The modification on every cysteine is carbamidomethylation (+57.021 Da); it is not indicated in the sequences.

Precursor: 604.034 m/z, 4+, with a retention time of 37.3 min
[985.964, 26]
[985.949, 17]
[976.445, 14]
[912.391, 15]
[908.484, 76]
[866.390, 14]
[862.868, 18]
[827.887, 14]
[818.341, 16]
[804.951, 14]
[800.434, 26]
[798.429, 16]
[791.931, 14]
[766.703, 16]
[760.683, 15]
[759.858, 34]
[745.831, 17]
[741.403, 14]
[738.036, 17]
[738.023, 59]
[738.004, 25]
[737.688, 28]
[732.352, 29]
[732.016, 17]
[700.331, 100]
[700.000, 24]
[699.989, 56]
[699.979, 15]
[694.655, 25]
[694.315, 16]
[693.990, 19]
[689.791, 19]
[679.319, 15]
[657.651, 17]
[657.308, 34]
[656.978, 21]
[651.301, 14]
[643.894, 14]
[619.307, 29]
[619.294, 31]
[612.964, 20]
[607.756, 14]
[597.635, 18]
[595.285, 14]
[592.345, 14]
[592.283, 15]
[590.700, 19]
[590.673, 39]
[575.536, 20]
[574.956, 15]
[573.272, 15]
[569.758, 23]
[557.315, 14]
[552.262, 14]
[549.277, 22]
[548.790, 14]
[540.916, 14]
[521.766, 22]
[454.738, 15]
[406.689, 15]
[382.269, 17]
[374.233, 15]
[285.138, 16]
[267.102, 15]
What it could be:
1. DSLENSLHTHHEEYEFAINK: 90%
Modified residues: none
Elemental formula: C105H153N29O37
Bonds covered: 7 of 19
Protein match: Transcription regulator TrmB N-terminal domain-containing protein (NEF87_001274, A0ABY6HQY6)
Position in protein: 604-623
Species: Candidatus Lokiarchaeum
Neutral mass: 2412.107 Da
Order not shown by the fragments: N5-L7, H8-E15, F16-A17, I18-K20
Annotation:
[985.964, 26] [?]
[985.949, 17] [?]
[976.445, 14] [y16-17^2]
[912.391, 15] [?]
[908.484, 76] [?]
[866.390, 14] [?]
[862.868, 18] [?]
[827.887, 14] [y13^2]
[818.341, 16] [?]
[804.951, 14] [?]
[800.434, 26] [?]
[798.429, 16] [?]
[791.931, 14] [?]
[766.703, 16] [y19^3]
[760.683, 15] [?]
[759.858, 34] [?]
[745.831, 17] [?]
[741.403, 14] [?]
[738.036, 17] [?]
[738.023, 59] [y18^3 13C]
[738.004, 25] [?]
[737.688, 28] [y18^3]
[732.352, 29] [?]
[732.016, 17] [?]
[700.331, 100] [y11-17^2]
[700.000, 24] [?]
[699.989, 56] [y17^3]
[699.979, 15] [?]
[694.655, 25] [?]
[694.315, 16] [?]
[693.990, 19] [?]
[689.791, 19] [?]
[679.319, 15] [?]
[657.651, 17] [?]
[657.308, 34] [y16^3 13C]
[656.978, 21] [y16^3]
[651.301, 14] [?]
[643.894, 14] [?]
[619.307, 29] [?]
[619.294, 31] [?]
[612.964, 20] [?]
[607.756, 14] [?]
[597.635, 18] [?]
[595.285, 14] [?]
[592.345, 14] [y5]
[592.283, 15] [?]
[590.700, 19] [?]
[590.673, 39] [?]
[575.536, 20] [?]
[574.956, 15] [?]
[573.272, 15] [?]
[569.758, 23] [?]
[557.315, 14] [?]
[552.262, 14] [y13^3]
[549.277, 22] [?]
[548.790, 14] [?]
[540.916, 14] [?]
[521.766, 22] [?]
[454.738, 15] [?]
[406.689, 15] [?]
[382.269, 17] [?]
[374.233, 15] [y3]
[285.138, 16] [?]
[267.102, 15] [?]

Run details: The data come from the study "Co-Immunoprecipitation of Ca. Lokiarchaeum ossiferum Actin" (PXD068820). The material is from Candidatus Lokiarchaeum ossiferum. Recorded for this sample: material: formaldehyde-crosslinked cell lysate; treatment: IgG beads (control); extract: immunoprecipitation, on-bead digest. Protease for the digest: trypsin. Instrument for these spectra: timsTOF HT.